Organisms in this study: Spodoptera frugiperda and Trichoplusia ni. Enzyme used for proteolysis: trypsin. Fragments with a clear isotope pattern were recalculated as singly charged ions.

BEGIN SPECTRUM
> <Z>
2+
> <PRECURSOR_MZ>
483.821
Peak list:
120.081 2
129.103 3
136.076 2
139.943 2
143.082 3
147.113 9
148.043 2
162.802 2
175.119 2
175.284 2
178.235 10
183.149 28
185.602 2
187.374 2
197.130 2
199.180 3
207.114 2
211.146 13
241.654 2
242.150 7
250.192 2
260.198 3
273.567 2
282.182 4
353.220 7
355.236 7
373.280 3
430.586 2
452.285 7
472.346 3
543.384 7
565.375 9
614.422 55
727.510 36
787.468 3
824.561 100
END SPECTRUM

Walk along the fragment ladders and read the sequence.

Precursor m/z 483.821, charge 2+, neutral mass 965.627 Da.

y series from the C-terminal end, starting value H2O + H+ (19.018):
y1 147.113: +128.095 = K
y2 260.198: +113.085 = L/I
y3 373.280: +113.082 = L/I
y4 472.346: +99.066 = V
y5 543.384: +71.038 = A
y6 614.422: +71.038 = A
y7 727.510: +113.088 = L/I
y8 824.561: +97.051 = P
From the final y ion to the full peptide (MH+): 142.07 = tentatively A + A

We read the b series from the N-terminus, starting from a proton (1.007):
b2 143.082: +142.075 = tentatively A + A
b4 353.220: +210.138 = tentatively L/I + P, order unknown

Combined: <gap 142.075>PLAAVLLK. These steps give only the mass of each gap. Leu and Ile weigh the same, so both are written L.

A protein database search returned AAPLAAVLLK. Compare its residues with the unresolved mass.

AA weighs 142.074, for the gap of 142.075.
Calculated mass 965.627 Da; observed 965.627 Da.

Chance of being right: 99%
Interpreted peaks:
129.103  y1-H2O
143.082  b2
147.113  y1
183.149  internal PL-CO
211.146  internal PL
242.150  internal AAV
260.198  y2
282.182  internal APL
353.220  b4
355.236  internal LAAV
373.280  y3
452.285  internal PLAAV
472.346  y4
543.384  y5
565.375  internal PLAAVL
614.422  y6
727.510  y7
824.561  y8